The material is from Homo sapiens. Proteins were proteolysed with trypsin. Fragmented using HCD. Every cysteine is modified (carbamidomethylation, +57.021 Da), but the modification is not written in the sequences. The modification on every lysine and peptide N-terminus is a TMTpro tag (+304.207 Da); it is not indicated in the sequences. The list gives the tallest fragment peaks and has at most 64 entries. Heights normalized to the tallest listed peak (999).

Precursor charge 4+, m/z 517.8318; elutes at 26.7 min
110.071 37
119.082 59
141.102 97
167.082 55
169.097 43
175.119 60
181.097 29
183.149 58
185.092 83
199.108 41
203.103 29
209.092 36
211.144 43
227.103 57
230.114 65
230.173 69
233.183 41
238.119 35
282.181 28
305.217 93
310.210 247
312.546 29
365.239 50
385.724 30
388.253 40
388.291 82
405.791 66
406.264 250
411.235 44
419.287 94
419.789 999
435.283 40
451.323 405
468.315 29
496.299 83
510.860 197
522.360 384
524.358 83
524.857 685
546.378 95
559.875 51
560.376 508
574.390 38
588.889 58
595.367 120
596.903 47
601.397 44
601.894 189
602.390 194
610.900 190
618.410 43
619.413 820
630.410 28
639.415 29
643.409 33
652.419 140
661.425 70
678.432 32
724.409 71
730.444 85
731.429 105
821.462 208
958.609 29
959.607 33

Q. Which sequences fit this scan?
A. TKPLATTQPAK, almost certain, 99%

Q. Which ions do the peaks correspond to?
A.
141.102  internal PA-CO
169.097  internal PA
183.149  internal PL-CO
185.092  internal TT-H2O
203.103  internal TT
211.144  internal PL
230.114  internal TQ
282.181  internal PLA
305.217  intact tag
310.210  y3++
406.264  b1+
419.789  b2++
451.323  y1+
468.315  b3++
522.360  y2+
524.857  b4++
560.376  b5++
601.894  b6-H2O++
602.390  y3-NH3+
610.900  b6++
619.413  y3+
652.419  b7-H2O++
661.425  b7++
730.444  y4-NH3+

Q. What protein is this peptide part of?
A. Microtubule-associated protein 4 (MAP4, P27816), residues 701 to 711.

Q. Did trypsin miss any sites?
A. No, none.